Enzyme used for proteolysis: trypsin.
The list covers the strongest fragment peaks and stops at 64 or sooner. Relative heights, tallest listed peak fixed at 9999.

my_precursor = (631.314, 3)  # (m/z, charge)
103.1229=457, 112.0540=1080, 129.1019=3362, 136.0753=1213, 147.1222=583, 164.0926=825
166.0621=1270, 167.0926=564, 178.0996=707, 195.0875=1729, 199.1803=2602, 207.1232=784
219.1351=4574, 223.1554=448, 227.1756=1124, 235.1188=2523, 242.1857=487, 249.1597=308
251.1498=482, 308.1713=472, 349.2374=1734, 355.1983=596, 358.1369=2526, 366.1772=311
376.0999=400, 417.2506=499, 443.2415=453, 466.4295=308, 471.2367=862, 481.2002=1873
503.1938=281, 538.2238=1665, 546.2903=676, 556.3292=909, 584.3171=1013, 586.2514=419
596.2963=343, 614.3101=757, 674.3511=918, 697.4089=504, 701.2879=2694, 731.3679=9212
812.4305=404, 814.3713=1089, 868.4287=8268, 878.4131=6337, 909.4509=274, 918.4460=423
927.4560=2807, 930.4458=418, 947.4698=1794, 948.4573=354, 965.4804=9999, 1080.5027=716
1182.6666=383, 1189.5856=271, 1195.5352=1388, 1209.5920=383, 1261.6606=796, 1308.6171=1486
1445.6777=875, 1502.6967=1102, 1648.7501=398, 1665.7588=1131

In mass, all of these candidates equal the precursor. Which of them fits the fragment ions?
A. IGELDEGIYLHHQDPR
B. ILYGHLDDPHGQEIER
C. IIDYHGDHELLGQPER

Pick B, ILYGHLDDPHGQEIER.

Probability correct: 0.99
Peak labels: 417.2506 [y3], 546.2903 [y4], 674.3511 [y5], 731.3679 [y6], 868.4287 [y7], 965.4804 [y8], 1080.5027 [y9], 1195.5352 [y10], 1308.6171 [y11], 1445.6777 [y12], 1502.6967 [y13], 1665.7588 [y14], 227.1756 [b2], 584.3171 [b5], 697.4089 [b6], 812.4305 [b7], 927.4560 [b8], 947.4698 [y8-H2O], 948.4573 [y8-NH3], 1648.7501 [y14-NH3], 909.4509 [b8-H2O], 199.1803 [a2], 167.0926 [int. GH-CO], 195.0875 [int. GH], 207.1232 [int. PH-CO], 223.1554 [int. HL-CO], 235.1188 [int. PH], 251.1498 [int. HL], 308.1713 [int. GHL], 366.1772 [int. HLD], 471.2367 [int. LYGH], 136.0753 [Y immonium]